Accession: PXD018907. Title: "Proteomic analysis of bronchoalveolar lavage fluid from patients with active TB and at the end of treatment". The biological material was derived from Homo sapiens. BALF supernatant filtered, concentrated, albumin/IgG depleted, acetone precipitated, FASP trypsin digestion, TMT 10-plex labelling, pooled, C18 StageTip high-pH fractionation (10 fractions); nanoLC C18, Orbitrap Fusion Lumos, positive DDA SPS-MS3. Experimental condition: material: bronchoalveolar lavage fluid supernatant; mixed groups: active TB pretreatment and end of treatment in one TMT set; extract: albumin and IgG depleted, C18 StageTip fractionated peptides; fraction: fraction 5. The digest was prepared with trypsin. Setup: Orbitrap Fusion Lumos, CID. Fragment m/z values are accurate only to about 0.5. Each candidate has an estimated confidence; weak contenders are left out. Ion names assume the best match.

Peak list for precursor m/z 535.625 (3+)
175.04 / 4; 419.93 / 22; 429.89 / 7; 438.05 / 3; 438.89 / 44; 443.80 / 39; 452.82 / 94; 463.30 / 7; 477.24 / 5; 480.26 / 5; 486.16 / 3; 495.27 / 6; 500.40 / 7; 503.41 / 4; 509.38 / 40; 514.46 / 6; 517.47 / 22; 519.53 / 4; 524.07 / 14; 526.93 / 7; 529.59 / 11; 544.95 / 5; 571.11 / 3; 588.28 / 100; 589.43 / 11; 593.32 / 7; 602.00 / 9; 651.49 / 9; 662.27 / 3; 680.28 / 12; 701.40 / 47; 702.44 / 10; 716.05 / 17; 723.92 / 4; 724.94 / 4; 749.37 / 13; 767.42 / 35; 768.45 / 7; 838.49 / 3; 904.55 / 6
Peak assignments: y1 175.04, y5 588.28, y6 701.40, y7 838.49, y7^2 419.93, y8^2 463.30, b2 480.26, b3 593.32, b4 680.28, b5 767.42, b6 904.55, b6^2 452.82, b7^2 509.38, b8^2 544.95, b9^2 602.00, b10^2 651.49, b11^2 716.05, b4-H2O 662.27, b5-H2O 749.37, b6-H2O^2 443.80, precursor-H2O^3 529.59, y5 iso1 589.43, y6 iso1 702.44, b5 iso1 768.45
Sequence: [TMT6plex]-SYLSSHIANVER (high, 99%)
Backbone bonds with an ion: 10 of 11
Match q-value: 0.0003
Precursor neutral mass: 1603.853 Da
Specificity: one end was not made by the enzyme
Order not fixed by the main ion series: S1-Y2